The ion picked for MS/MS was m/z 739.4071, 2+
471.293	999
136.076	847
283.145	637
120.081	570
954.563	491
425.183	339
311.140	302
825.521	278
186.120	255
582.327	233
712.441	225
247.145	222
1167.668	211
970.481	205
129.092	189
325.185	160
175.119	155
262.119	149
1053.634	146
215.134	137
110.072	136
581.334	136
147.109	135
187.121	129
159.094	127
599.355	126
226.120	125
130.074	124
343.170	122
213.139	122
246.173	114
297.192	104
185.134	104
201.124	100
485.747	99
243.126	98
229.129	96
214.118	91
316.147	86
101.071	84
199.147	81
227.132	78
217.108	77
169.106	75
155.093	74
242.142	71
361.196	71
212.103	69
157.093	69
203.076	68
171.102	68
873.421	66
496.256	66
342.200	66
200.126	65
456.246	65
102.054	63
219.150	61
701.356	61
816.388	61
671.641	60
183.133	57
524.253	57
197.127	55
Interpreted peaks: 471.29 y5 | 599.36 y6 | 712.44 y7 | 825.52 y8 | 954.56 y9 | 1053.63 y10 | 1167.67 y11 | 311.14 b2 | 425.18 b3 | 524.25 b4 | 582.33 y6-NH3 | 283.15 a2 | 496.26 a4 | 214.12 internal NV | 226.12 internal QP | 262.12 internal FN | 325.19 internal PGAV | 456.25 internal NVEL | 101.07 Q immonium | 102.05 E immonium | 120.08 F immonium | 136.08 Y immonium
Best candidate: YFNVELIQPGAVK (99%)
PTMs: none
Elemental formula: C70H108N16O19
Calculated mass: 1476.7977 Da
Mass error: +1.3 ppm
Explained intensity: 59%
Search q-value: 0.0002
Measured neutral mass: 1476.800 Da
Specificity: one end was not made by the enzyme
Residues whose order the peaks leave open: Y1-F2, P9-K13

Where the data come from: Sample from Homo sapiens. Sample details: material: saliva. The digest was prepared with trypsin. The spectra were recorded on Q Exactive.